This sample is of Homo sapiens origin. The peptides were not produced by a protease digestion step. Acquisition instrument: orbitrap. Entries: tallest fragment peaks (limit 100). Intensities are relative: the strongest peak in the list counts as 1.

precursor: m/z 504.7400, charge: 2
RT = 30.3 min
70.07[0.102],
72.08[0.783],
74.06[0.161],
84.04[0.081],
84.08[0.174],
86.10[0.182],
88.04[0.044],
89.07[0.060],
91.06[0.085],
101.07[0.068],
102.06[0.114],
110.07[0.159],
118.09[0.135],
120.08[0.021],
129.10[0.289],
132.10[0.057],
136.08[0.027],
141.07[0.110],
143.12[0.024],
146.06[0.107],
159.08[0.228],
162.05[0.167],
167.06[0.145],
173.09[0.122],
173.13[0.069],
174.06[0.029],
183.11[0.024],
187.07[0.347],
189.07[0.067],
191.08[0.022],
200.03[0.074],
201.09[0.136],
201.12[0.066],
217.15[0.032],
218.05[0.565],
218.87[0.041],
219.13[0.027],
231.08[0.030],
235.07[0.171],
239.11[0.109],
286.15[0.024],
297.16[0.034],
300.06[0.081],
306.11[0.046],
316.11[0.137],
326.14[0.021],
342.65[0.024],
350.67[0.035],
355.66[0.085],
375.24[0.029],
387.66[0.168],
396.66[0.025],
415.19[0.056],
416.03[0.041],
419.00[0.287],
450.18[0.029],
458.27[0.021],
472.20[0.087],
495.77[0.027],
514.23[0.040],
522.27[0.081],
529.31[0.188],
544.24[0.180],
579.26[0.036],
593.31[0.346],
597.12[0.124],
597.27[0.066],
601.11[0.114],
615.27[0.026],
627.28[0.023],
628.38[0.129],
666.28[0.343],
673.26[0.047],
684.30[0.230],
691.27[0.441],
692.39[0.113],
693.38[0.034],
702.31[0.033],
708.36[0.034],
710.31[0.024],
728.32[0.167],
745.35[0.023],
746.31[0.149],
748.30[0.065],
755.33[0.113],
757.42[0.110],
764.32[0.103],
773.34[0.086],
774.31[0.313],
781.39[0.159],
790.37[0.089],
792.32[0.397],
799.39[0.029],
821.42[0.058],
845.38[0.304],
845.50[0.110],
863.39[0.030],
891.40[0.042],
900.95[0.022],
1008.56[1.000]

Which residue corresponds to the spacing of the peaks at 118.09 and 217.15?
A residue mass of 99.07, that of valine (V), matches the observed gap of 99.06.

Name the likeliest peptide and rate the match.
REEEM(ox)TVV
Certainty: 0.98

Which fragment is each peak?
72.08 [immonium V] | 74.06 [immonium T] | 84.04 [immonium E-18] | 102.06 [immonium E] | 118.09 [y1] | 217.15 [y2] | 286.15 [b2] | 387.66 [b6-18^2] | 396.66 [b6^2] | 415.19 [b3] | 544.24 [b4] | 627.28 [b5-64] | 673.26 [b5-18] | 691.27 [b5] | 728.32 [b6-64] | 764.32 [a6] | 774.31 [b6-18] | 792.32 [b6] | 863.39 [a7] | 891.40 [b7]
Probable second peptide in the scan: GEEVAM(ox)RTV (2+), giving 187.07 [b2] | 219.13 [y2] | 316.11 [b3] | 375.24 [y3] | 522.27 [y4] | 593.31 [y5] | 821.42 [y7]